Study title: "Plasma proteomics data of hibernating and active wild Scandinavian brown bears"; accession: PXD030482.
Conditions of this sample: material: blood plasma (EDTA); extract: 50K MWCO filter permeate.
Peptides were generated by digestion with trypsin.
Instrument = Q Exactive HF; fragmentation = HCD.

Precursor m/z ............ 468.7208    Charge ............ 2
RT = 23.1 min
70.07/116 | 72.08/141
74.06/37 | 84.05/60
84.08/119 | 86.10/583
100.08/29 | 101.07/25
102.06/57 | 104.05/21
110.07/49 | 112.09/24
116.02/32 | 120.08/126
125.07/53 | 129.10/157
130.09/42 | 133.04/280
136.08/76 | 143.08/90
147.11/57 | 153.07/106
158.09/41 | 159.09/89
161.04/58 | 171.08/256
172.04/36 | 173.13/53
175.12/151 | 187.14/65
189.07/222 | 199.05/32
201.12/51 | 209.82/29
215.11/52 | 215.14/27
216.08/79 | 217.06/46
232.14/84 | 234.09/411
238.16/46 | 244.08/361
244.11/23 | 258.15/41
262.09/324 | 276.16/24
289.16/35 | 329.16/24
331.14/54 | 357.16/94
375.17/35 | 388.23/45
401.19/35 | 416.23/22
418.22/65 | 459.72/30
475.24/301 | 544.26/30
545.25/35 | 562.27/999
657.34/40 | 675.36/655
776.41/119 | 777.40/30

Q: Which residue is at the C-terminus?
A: Residue: arginine (R).

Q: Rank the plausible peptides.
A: {"C(cam)TISGWGR": "secure, 99%"}

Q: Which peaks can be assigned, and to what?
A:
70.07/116 [?] | 72.08/141 [?]
74.06/37 [imm. T] | 84.05/60 [?]
84.08/119 [?] | 86.10/583 [imm. L/I]
100.08/29 [?] | 101.07/25 [?]
102.06/57 [?] | 104.05/21 [?]
110.07/49 [?] | 112.09/24 [imm. R-NH3]
116.02/32 [?] | 120.08/126 [?]
125.07/53 [?] | 129.10/157 [?]
130.09/42 [?] | 133.04/280 [a1]
136.08/76 [?] | 143.08/90 [?]
147.11/57 [?] | 153.07/106 [?]
158.09/41 [y1-NH3] | 159.09/89 [imm. W]
161.04/58 [?] | 171.08/256 [?]
172.04/36 [?] | 173.13/53 [internal IS-CO]
175.12/151 [y1] | 187.14/65 [internal TI-CO]
189.07/222 [?] | 199.05/32 [?]
201.12/51 [internal IS] | 209.82/29 [?]
215.11/52 [y2-NH3] | 215.14/27 [internal TI]
216.08/79 [?] | 217.06/46 [?]
232.14/84 [y2] | 234.09/411 [a2]
238.16/46 [?] | 244.08/361 [b2-H2O]
244.11/23 [internal GW] | 258.15/41 [internal ISG]
262.09/324 [b2] | 276.16/24 [?]
289.16/35 [?] | 329.16/24 [?]
331.14/54 [internal SGW] | 357.16/94 [b3-H2O]
375.17/35 [b3] | 388.23/45 [?]
401.19/35 [y3-NH3] | 416.23/22 [?]
418.22/65 [y3] | 459.72/30 [p-H2O²⁺]
475.24/301 [y4] | 544.26/30 [y5-H2O]
545.25/35 [y5-NH3] | 562.27/999 [y5]
657.34/40 [y6-H2O] | 675.36/655 [y6]
776.41/119 [y7] | 777.40/30 [?]

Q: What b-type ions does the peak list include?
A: b2 and b3.

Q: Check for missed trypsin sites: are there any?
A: No missed cleavages.